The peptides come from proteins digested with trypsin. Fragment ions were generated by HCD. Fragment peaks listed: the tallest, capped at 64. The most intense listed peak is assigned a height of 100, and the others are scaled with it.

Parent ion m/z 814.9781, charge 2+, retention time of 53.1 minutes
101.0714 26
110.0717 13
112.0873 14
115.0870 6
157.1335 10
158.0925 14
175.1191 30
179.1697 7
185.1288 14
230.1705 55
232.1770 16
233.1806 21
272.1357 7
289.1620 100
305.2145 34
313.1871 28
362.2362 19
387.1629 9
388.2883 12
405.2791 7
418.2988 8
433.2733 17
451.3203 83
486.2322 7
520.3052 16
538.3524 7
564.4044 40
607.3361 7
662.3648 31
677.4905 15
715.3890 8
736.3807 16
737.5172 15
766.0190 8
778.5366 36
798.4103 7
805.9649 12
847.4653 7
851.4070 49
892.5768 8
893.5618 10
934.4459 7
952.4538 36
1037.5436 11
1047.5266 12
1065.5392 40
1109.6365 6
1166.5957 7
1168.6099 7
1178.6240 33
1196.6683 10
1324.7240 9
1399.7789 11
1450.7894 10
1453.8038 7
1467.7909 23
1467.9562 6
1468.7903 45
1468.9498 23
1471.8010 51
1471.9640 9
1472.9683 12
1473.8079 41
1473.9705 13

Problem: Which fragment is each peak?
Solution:
y1 +K[+304.2071]	451.32
y2 +L	564.40
y3 +L	677.49
y4 +T	778.54
y5 +D	893.56
y7 +SE	1109.64
y8 +S	1196.67
b1 +[+304.2071]-G	362.24
b2 +A	433.27
b3 +S	520.31
b4 +S	607.34
b5 +E	736.38
b6 +D	851.41
b7 +T	952.45
b8 +L	1065.54
b9 +L	1178.62
b7-H2O	934.45
b8-H2O	1047.53
a2	405.28
a8	1037.54
p-H2O 2+	805.96
whole tag	305.21

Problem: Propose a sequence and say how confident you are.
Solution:
* [+304.2071]-GASSEDTLLK[+304.2071]: probable

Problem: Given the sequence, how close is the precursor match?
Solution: With a calculated m/z of 814.9712, the error comes to +8.5 ppm.

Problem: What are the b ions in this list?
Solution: b1, b2, b3, b4, b5, b6, b7, b8 and b9.

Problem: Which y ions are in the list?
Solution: y1, y2, y3, y4, y5, y7 and y8.